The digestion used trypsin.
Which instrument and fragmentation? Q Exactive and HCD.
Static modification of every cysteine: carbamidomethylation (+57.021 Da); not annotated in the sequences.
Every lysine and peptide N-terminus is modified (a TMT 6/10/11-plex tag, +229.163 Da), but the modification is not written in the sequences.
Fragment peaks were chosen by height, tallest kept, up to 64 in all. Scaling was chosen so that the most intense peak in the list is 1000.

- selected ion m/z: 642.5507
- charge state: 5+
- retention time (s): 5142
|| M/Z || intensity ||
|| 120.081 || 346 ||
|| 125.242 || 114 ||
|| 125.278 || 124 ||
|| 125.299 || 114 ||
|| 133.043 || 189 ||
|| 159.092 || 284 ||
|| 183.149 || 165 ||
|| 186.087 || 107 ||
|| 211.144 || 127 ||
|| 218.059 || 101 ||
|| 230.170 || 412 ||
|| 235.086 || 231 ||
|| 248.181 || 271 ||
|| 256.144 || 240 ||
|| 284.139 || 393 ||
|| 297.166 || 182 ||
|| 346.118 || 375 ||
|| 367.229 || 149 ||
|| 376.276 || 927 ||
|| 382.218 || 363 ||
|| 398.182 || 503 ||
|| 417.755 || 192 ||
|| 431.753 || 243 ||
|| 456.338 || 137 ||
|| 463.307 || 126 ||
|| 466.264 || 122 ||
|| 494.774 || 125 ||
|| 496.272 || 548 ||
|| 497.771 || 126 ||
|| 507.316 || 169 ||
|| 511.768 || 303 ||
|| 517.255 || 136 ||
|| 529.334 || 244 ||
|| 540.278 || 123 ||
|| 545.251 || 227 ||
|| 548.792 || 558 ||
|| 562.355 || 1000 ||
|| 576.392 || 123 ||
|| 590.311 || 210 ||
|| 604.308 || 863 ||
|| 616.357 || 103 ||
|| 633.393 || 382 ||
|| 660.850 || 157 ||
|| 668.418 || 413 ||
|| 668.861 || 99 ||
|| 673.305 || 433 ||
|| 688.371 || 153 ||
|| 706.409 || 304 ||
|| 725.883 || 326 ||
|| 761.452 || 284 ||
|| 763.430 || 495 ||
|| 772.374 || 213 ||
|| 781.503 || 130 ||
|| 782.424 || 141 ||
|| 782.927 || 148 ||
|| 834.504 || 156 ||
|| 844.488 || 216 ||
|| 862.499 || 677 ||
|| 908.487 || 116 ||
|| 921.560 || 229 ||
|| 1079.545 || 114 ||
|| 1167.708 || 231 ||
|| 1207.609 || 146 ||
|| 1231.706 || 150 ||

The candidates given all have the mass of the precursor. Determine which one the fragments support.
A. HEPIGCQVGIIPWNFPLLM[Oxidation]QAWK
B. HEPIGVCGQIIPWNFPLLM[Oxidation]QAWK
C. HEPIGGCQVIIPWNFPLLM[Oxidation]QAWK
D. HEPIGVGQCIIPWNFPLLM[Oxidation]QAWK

B, HEPIGVCGQIIPWNFPLLM[Oxidation]QAWK. Matched b and y ions per candidate: 16 for A, 21 for B, 16 for C and 18 for D.

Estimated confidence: secure
Ions assigned: 120.081 = immonium F, 133.043 = immonium C(cam), 159.092 = immonium W, 183.149 = int(PI-CO), 186.087 = int(GQ), 211.144 = int(PI), 218.059 = int(CG), 230.170 = tag ion, 256.144 = int(PW-CO), 284.139 = int(PW), 297.166 = b3(2+), 346.118 = int(CGQ), 367.229 = b1, 376.276 = y1, 382.218 = b5(2+), 398.182 = int(PWN), 431.753 = b6(2+), 496.272 = b2, 511.768 = b7(2+), 540.278 = b8(2+), 545.251 = int(PWNF), 562.355 = y2, 604.308 = b9(2+), 616.357 = y8(2+), 633.393 = y3, 660.850 = b10(2+), 706.409 = b4, 761.452 = y4, 763.430 = b5, 834.504 = a6, 844.488 = b6-H2O, 862.499 = b6, 908.487 = y5, 1079.545 = b8, 1167.708 = y8-CH4SO, 1207.609 = b9, 1231.706 = y8